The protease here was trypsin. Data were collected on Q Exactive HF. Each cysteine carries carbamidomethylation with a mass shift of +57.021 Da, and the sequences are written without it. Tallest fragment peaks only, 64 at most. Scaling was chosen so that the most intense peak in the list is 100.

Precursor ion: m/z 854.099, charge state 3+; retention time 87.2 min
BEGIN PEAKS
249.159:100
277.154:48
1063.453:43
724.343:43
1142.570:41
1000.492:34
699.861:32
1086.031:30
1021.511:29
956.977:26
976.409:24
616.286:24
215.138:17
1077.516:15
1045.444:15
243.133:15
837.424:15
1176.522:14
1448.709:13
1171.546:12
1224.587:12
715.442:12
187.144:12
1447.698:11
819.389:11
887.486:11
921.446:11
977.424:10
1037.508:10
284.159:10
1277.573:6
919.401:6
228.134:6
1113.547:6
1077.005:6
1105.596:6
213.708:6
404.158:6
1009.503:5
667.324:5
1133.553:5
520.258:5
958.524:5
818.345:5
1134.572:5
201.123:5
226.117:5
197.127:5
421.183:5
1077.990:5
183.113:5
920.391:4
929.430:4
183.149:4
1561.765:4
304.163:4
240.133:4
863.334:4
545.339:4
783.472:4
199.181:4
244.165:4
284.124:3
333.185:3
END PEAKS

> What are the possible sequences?
LYIEEATNIDREIYLGFVMDR (prob. 99%)

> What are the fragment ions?
249.159	a2
277.154	b2
724.343	y6
1142.570	y19++
1000.492	y8
699.861	y11++
1086.031	y18++
1021.511	y17++
956.977	y16++
215.138	int(IE-CO)
1077.516	y18-NH3++
243.133	int(IE)
837.424	y7
1448.709	b12 13C
1224.587	y10-H2O
1447.698	b12
921.446	y15++
228.134	int(NI)
1077.005	y18-H2O++
404.158	y3-NH3
667.324	y5
1133.553	y19-H2O++
520.258	y4
421.183	y3
304.163	int(GFV)

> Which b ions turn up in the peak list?
b2 and b12.

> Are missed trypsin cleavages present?
1 skipped, after R11.

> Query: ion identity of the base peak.
The peak at m/z 249.159 comes from a2, that is, the first 2 residues (LY), charge 1+, minus CO.

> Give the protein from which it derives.
Succinate--CoA ligase [ADP-forming] subunit beta (sucC, A0A1I7NRW1, Hyphomicrobium facile), residues 95 to 115 (shared; other genes: 1).